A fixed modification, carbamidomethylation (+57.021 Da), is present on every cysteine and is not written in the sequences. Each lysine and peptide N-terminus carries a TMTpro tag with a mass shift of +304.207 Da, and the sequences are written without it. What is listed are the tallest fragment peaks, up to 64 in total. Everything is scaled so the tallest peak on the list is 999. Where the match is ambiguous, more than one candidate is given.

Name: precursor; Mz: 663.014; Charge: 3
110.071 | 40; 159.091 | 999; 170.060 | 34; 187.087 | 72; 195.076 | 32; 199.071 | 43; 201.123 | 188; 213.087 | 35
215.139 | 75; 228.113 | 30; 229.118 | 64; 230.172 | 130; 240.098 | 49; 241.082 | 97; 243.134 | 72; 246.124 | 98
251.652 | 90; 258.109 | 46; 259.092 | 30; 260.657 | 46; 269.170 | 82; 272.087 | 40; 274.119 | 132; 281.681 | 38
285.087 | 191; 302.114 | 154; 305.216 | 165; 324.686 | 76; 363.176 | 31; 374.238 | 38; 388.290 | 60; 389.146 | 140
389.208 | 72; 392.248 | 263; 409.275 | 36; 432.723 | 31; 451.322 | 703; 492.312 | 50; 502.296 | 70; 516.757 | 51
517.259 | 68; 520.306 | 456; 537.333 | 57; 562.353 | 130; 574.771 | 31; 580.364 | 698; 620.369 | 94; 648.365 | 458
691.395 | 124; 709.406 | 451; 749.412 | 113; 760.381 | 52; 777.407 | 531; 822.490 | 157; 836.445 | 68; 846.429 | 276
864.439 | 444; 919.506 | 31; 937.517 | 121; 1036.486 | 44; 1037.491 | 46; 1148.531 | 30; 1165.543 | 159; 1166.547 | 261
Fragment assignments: imm W at 159.09, int DL-CO at 201.12, int LE-CO at 215.14, int DL at 229.12, int QE-H2O at 240.10, int EE-H2O at 241.08, int LE at 243.13, int SW-CO at 246.12, int QE at 258.11, int EE at 259.09, int SW at 274.12, y2-H2O²⁺ at 281.68, int WD at 302.11, cleaved tag at 305.22, int SWD at 389.15, b1 at 392.25, y1 at 451.32, a2 at 492.31, b2-H2O at 502.30, b2 at 520.31, y2-H2O at 562.35, y2 at 580.36, a3 at 620.37, b3 at 648.37, y3-H2O at 691.40, y3 at 709.41, a4 at 749.41, b4-NH3 at 760.38, b4 at 777.41, y4 at 822.49, a5 at 836.45, b5-H2O at 846.43, b5 at 864.44, y5-H2O at 919.51, y5 at 937.52, b7 at 1165.54
Call: SQQESWDLEEK
Estimated confidence: confident
Modified residues: only the fixed ones | Calculated monoisotopic mass: 1986.0191 Da | Cleavages seen: 10 of 10 | From protein: Centromere protein H (CENPH, Q9H3R5) | Residues: 143-153 | Protein's organism: Homo sapiens | Measured neutral mass: 1986.020 Da | Order not fixed by the main ion series: none

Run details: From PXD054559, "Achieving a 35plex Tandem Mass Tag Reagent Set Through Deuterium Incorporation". In terms of species, the sample is from Homo sapiens. Conditions of this sample: material: cells. The enzyme used for digestion was trypsin. Fragmentation type: HCD.